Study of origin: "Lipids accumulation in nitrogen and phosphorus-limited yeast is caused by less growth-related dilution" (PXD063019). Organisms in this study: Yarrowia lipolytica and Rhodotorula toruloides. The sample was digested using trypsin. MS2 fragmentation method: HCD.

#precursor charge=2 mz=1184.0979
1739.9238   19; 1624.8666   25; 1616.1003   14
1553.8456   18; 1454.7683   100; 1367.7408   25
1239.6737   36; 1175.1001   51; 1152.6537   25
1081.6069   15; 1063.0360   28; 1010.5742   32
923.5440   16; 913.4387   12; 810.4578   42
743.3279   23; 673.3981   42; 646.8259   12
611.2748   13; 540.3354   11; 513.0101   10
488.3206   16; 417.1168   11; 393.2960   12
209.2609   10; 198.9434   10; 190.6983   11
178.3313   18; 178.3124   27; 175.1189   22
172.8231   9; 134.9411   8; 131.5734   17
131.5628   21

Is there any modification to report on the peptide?
None to report.

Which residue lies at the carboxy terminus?
R = arginine.

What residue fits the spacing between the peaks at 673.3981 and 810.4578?
The spacing comes out at 137.0597. That corresponds to histidine (H), residue mass 137.0589.

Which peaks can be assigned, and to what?
175.1189 = y1, 488.3206 = y4, 611.2748 = b6-NH3, 673.3981 = y6, 743.3279 = b7, 810.4578 = y7, 913.4387 = b9, 923.5440 = y8, 1010.5742 = y9, 1063.0360 = y21^2+, 1081.6069 = y10, 1152.6537 = y11, 1175.1001 = precursor-H2O^2+, 1239.6737 = y12, 1367.7408 = y13, 1454.7683 = y14, 1553.8456 = y15, 1624.8666 = y16, 1739.9238 = y17

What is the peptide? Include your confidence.
  LEGNDVDAVSQSAASIHGQTLVR	0.99

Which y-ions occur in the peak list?
y1, y4, y6, y7, y8, y9, y10, y11, y12, y13, y14, y15, y16, y17 and y21.

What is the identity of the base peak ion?
The peak at m/z 1454.7683 is y14: the last 14 residues (SQSAASIHGQTLVR), charge 1+.

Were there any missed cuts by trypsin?
The peptide contains none.

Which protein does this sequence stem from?
RHTO0S04e12200g1_1 (RHTO0S_04e12200g, A0A061AX26, Rhodotorula toruloides), residues 152 to 174 (shared; other genes: 3).